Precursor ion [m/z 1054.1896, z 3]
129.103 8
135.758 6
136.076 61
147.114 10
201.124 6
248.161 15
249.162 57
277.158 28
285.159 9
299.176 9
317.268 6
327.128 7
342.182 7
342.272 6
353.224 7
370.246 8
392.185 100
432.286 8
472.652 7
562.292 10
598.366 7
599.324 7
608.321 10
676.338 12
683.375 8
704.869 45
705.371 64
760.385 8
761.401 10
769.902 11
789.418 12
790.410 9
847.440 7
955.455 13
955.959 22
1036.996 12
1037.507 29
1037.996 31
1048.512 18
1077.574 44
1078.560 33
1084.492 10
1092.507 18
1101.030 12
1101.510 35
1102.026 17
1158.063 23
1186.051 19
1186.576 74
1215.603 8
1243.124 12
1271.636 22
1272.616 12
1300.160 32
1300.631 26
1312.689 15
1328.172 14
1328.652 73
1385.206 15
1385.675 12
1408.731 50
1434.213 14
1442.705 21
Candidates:
1) YLDLGGGLGIQ(deam)YNEEEPPHPSEFGQALTK (0.65)
2) YLDLGGGLGIQYN(deam)EEEPPHPSEFGQALTK (0.20)
The fragments leave the site open.
Observed mass: 3159.547 Da
Fragment annotation for the first candidate:
y1-H2O+: 129.103
Y immonium: 136.076
y1+: 147.114
y2+: 248.161
a2+: 249.162
b2+: 277.158
internal LGGG: 285.159
b3+: 392.185
y4+: 432.286
b5+: 562.292
b7+: 676.338
y13++: 704.869
y13++ M+1: 705.371
y14-H2O++: 760.385
b8+: 789.418
y17++: 955.455
y17++ M+1: 955.959
y18++: 1036.996
precursor-NH3+++: 1048.512
y10+: 1077.574
y19-H2O++: 1092.507
y19++: 1101.510
y20++: 1158.063
y21++: 1186.576
y22++: 1243.124
y23++: 1271.636
b23++: 1272.616
y25++: 1328.652
y26++: 1385.206
y13+: 1408.731
y27-NH3++: 1434.213
y27++: 1442.705

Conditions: The sample: material: cells; genotype: wild type; treatment: electron donor: ethanol; dose: 20 mM; medium: sulfate basal medium with cobalt and vitamin B12; time: mid-exponential phase. Peptides were produced with trypsin as the protease. Fragmentation by HCD; spectra measured on Orbitrap Exploris 480.